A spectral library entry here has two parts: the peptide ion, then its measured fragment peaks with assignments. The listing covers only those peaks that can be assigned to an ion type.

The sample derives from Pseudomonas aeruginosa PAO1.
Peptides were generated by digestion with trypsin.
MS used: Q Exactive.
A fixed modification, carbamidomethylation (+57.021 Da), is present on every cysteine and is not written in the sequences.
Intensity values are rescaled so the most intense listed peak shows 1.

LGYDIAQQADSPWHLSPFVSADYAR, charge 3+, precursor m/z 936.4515
- 175.120 / 0.07 [y1]
- 193.097 / 0.06 [GY-CO internal]
- 200.103 / 0.08 [AQ internal]
- 201.123 / 0.12 [LS internal]
- 221.091 / 0.08 [GY internal]
- 257.123 / 0.09 [QQ internal]
- 279.098 / 0.29 [YD internal]
- 284.139 / 0.07 [PW internal]
- 334.178 / 0.10 [b3]
- 336.119 / 0.39 [GYD internal]
- 409.218 / 0.57 [y3]
- 421.207 / 0.10 [a4]
- 449.204 / 0.79 [b4]
- 823.402 / 0.11 [y14^2]
- 866.924 / 0.40 [y15^2]
- 960.462 / 0.28 [b9]
- 1014.985 / 0.12 [y18-H2O^2]
- 1025.499 / 1.00 [y9]
- 1112.540 / 0.93 [y10]
- 1123.541 / 0.41 [y20^2]
- 1124.037 / 0.68 [y20^2 M+1]
- 1225.606 / 0.58 [y11]
- 1362.682 / 0.31 [y12]
- 1645.791 / 0.30 [y14]
How sure: 99%

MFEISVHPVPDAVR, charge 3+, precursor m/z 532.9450
- 169.133 / 0.21 [PV-CO internal]
- 175.119 / 0.20 [y1]
- 183.113 / 0.03 [IS-H2O internal]
- 197.128 / 0.14 [PV internal]
- 201.124 / 0.04 [IS internal]
- 249.124 / 0.06 [FE-CO internal]
- 251.121 / 0.51 [a2]
- 277.118 / 0.12 [FE internal]
- 279.117 / 0.05 [b2]
- 284.125 / 0.04 [PDA internal]
- 306.156 / 0.03 [SVH-H2O internal]
- 312.154 / 0.06 [VPD internal]
- 324.168 / 0.07 [SVH internal]
- 345.223 / 0.31 [y3]
- 436.737 / 0.04 [y8-H2O^2]
- 437.246 / 0.04 [ISVH internal]
- 445.747 / 0.16 [y8^2]
- 557.302 / 0.25 [y5]
- 595.338 / 0.07 [y11^2]
- 753.423 / 1.00 [y7]
- 890.479 / 0.18 [y8]
- 1076.579 / 0.06 [y10]
How sure: 99%